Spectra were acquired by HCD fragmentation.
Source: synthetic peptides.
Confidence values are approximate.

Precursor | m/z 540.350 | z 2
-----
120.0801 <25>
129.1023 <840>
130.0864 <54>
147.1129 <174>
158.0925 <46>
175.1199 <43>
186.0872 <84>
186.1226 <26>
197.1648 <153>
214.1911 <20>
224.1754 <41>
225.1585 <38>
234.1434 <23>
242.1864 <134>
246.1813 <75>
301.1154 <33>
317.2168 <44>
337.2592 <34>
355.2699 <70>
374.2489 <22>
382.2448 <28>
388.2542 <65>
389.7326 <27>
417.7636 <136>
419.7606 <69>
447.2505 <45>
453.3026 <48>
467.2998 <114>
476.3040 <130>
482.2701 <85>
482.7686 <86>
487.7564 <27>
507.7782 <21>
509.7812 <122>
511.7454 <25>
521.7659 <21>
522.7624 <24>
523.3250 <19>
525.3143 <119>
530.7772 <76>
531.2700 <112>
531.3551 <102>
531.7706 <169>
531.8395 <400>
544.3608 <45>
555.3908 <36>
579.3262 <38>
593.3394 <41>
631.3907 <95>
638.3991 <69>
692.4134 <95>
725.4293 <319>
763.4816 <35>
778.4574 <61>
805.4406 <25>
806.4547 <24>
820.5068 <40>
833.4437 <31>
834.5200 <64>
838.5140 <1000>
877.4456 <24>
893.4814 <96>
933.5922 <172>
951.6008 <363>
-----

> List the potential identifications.
KILSLHAAVK
Reliability: 99%

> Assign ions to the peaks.
y1 = 147.1129, y2 = 246.1813, y3 = 317.2168, y4 = 388.2542, y5 = 525.3143, y6 = 638.3991, y7 = 725.4293, y8 = 838.5140, y8 2+ = 419.7606, y9 = 951.6008, y9 2+ = 476.3040, b2 = 242.1864, b3 = 355.2699, b5 = 555.3908, b7 = 763.4816, b7 2+ = 382.2448, b8 = 834.5200, b8 2+ = 417.7636, b9 = 933.5922, b9 2+ = 467.2998, y1-H2O = 129.1023, y1-NH3 = 130.0864, y8-H2O = 820.5068, b2-H2O = 224.1754, b2-NH3 = 225.1585, b3-H2O = 337.2592, a2 = 214.1911, prec-NH3 2+ = 531.8395
Probably mixed in: NADFSGIAKR, 2+, precursor 539.79. Ions: y1 = 175.1199, b2 = 186.0872, b3 = 301.1154, y3 = 374.2489, y5 = 544.3608, y6 = 631.3907, y7 = 778.4574, y8 = 893.4814